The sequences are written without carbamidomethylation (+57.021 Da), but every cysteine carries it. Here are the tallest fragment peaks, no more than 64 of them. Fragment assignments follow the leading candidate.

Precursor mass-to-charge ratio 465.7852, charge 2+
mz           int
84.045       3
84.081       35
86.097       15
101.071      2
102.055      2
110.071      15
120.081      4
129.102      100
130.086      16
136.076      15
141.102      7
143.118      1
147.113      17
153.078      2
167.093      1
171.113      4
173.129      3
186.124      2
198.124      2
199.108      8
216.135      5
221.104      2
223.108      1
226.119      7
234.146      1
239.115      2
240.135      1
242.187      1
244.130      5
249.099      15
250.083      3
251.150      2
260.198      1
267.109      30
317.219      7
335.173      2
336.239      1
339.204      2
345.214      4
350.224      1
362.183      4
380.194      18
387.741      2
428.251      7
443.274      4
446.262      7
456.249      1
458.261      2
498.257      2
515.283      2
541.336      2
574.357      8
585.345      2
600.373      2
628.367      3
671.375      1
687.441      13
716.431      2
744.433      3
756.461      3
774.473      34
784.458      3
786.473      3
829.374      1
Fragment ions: none made
Suggested sequence: unknown
Neutral mass: 929.556 Da

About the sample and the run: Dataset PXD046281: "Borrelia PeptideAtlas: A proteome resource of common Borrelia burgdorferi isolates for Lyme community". Organism of origin: Borreliella burgdorferi. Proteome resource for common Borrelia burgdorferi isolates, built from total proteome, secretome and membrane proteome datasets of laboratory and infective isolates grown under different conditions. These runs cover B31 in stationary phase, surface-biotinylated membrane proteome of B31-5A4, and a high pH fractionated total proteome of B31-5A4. Recorded for this sample: run type: fraction series; strain: B31-5A4; extract: total proteome, high pH reversed-phase fractionation; fraction: fraction 13.